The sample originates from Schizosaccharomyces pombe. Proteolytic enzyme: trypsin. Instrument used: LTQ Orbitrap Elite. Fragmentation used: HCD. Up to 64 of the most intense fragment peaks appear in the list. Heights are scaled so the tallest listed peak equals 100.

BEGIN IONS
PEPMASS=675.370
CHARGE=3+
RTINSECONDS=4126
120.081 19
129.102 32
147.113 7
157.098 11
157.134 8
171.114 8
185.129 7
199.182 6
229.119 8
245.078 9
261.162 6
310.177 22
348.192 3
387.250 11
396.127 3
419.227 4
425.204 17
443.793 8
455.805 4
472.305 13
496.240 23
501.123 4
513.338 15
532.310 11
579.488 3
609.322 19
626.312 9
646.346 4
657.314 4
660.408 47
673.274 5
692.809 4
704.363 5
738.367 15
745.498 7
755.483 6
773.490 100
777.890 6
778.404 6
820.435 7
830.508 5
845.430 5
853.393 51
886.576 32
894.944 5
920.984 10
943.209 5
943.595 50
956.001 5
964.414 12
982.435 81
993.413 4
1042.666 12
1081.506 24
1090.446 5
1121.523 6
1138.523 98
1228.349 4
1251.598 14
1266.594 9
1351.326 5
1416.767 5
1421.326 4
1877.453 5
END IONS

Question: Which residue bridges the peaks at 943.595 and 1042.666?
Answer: The observed gap, 99.071, agrees with the residue mass of valine (V), 99.068.

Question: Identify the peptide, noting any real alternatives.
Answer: KIASLFLIGVEDELADYK
Probability: 99%
Alternative assignments: -

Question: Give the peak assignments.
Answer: 120.081: imm(F) | 129.102: y1-H2O | 147.113: y1 | 157.098: int GV | 157.134: int IA-CO | 171.114: int IG | 185.129: int IA | 229.119: int VE | 245.078: int ED | 261.162: int LF | 310.177: y2 | 348.192: int SLF | 387.250: b7++ | 419.227: int ASLF | 425.204: y3 | 443.793: b8++ | 472.305: b9++ | 496.240: y4 | 513.338: b5 | 609.322: y5 | 626.312: y11++ | 660.408: b6 | 738.367: y6 | 745.498: a7 | 755.483: b7-H2O | 773.490: b7 | 853.393: y7 | 886.576: b8 | 943.595: b9 | 964.414: y8-H2O | 982.435: y8 | 1042.666: b10 | 1081.506: y9 | 1138.523: y10 | 1251.598: y11

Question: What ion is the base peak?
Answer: The m/z 773.490 peak is b7, meaning the first 7 residues (KIASLFL), charge 1+.

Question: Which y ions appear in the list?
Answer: y1, y2, y3, y4, y5, y6, y7, y8, y9, y10 and y11.

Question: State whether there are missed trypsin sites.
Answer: The number of missed sites is 1: after K1.